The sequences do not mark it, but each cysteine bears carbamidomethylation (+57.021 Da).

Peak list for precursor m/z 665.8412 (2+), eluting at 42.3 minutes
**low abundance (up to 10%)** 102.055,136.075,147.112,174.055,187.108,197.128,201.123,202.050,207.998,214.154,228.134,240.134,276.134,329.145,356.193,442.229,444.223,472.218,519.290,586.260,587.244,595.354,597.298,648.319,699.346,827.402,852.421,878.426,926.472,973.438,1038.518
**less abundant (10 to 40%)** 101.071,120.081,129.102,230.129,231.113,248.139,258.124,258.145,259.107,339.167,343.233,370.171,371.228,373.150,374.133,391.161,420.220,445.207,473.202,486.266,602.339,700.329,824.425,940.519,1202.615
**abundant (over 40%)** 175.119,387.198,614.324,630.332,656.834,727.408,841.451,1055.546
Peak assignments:
| m/z | ion |
|---|---|
| 841.451 | y7+ |
| 1055.546 | y9+ |
| 387.198 | y3+ |
| 656.834 | p-H2O++ |
| 175.119 | y1+ |
| 614.324 | y5+ |
| 727.408 | y6+ |
| 486.266 | y4+ |
| 940.519 | y8+ |
| 248.139 | a2+ |
| 373.150 | b3-H2O+ |
| 374.133 | b3-NH3+ |
| 120.081 | imm. F |
| 259.107 | b2-NH3+ |
| 700.329 | b6-NH3+ |
| 473.202 | b4-NH3+ |
| 1202.615 | y10+ |
| 370.171 | y3-NH3+ |
| 824.425 | y7-NH3+ |
| 101.071 | a1+ |
| 258.124 | b2-H2O+ |
| 391.161 | b3+ |
| 276.134 | b2+ |
| 587.244 | b5-NH3+ |
| 597.298 | y5-NH3+ |
| 586.260 | b5-H2O+ |
| 472.218 | b4-H2O+ |
| 926.472 | b8-H2O+ |
| 356.193 | int NLQ |
| 827.402 | b7-H2O+ |
| 228.134 | int NL |
| 329.145 | int DVN |
| 1038.518 | y9-NH3+ |
| 442.229 | int DVNL |
| 197.128 | int VP |
| 699.346 | b6-H2O+ |
Best candidate: QFDVNLQVPDR (prob. 99%)
Molecular formula: C58H91N17O19
Error: +0.1 ppm
Share of listed intensity explained: 74%
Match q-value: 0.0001
Protein match: Transport and Golgi organization protein 1 homolog (MIA3, Q5JRA6)
Residues: 753-763
Protein's organism: Homo sapiens
Observed mass: 1329.668 Da
Order not fixed by the main ion series: P9-D10

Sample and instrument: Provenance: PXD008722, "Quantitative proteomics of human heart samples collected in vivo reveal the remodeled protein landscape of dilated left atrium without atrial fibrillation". Organism: Homo sapiens. Sample details: material: right atrium biopsy; clinical group: mitral valve regurgitation; fraction: 8. Proteolysis was carried out with trypsin. Peptides were fragmented with HCD and the spectra were recorded on Q Exactive.